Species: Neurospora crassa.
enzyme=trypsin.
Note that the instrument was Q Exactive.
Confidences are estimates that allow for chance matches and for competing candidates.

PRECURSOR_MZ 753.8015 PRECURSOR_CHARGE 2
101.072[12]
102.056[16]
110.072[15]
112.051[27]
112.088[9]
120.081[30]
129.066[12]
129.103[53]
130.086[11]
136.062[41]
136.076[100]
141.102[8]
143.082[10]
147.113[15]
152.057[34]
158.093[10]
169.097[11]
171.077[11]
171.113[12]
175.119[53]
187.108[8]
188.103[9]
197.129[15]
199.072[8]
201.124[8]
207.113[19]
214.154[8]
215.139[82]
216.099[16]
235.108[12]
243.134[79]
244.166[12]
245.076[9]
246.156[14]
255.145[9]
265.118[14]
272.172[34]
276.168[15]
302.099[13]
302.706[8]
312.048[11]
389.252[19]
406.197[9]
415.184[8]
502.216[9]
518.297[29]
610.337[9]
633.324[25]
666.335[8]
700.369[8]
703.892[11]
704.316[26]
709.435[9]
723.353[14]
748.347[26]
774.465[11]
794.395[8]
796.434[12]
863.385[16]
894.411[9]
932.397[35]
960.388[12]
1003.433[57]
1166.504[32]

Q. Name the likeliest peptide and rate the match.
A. IEYAS[+79.9663]DDDELTR - 99%

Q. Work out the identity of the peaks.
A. 102.056 [imm. E]; 112.088 [imm. R-NH3]; 136.076 [imm. Y]; 158.093 [y1-NH3]; 175.119 [y1]; 207.113 [int(YA-CO)]; 215.139 [a2]; 235.108 [int(YA)]; 243.134 [b2]; 245.076 [int(DE)]; 276.168 [y2]; 389.252 [y3]; 406.197 [b3]; 502.216 [y9-H3PO4++]; 518.297 [y4]; 633.324 [y5]; 748.347 [y6]; 863.385 [y7]; 932.397 [y8-H3PO4]; 1003.433 [y9-H3PO4]; 1166.504 [y10-H3PO4]

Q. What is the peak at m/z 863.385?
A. That peak, m/z 863.385, is y7: the last 7 residues (DDDELTR), charge 1+.

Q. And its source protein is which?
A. Eukaryotic translation initiation factor 5 (NCU00366, Q7RYU2), residues 190 to 201.

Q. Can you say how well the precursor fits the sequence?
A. A theoretical m/z of 753.8034 puts the error at -2.6 ppm.